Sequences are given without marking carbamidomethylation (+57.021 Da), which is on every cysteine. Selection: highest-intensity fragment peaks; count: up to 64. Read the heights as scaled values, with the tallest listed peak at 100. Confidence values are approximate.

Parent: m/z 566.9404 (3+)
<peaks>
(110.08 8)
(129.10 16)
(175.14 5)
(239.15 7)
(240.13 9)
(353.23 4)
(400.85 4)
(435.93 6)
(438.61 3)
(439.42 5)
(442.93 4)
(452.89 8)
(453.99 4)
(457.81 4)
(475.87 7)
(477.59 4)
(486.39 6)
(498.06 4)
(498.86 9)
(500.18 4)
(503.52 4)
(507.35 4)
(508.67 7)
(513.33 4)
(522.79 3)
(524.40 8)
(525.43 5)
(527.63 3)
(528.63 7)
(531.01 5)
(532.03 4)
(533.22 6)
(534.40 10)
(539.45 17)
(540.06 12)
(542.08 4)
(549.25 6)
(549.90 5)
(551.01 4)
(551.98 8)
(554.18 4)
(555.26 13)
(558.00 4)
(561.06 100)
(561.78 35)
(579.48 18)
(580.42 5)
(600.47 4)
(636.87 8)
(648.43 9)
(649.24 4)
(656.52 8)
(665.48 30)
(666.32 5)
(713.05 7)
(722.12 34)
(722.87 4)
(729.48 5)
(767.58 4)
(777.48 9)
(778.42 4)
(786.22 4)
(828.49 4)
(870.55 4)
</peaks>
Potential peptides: {"QKLGDGEGHESEKER": "high"}
Modifications: none | Elemental formula: C68H111N23O28 | Calculated mass: 1697.7969 Da | Bonds covered: 9 of 14 | From protein: NUP210 Ig-like domain-containing protein (TGME49_297745, S8GJZ6) | Organism: Toxoplasma gondii | Measured neutral mass: 1697.799 Da | Stretches of unproven order: Q1-K2, G6-E7, S11-E14
Marked peaks: 175.14 [y1+]; 648.43 [y5+]; 777.48 [y6+]; 457.81 [y7++]; 486.39 [y8++]; 579.48 [y10++]; 636.87 [y11++]; 665.48 [y12++]; 722.12 [y13++]; 129.10 [b2++]; 240.13 [b2-NH3+]; 110.08 [H immonium]; 649.24 [y5+ isotope]; 778.42 [y6+ isotope]

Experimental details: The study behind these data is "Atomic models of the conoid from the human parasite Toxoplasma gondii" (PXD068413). Species of origin: Toxoplasma gondii. Enzyme: trypsin. Spectrometer: Orbitrap Eclipse. Fragment masses are of low resolution, good to about 0.5 m/z.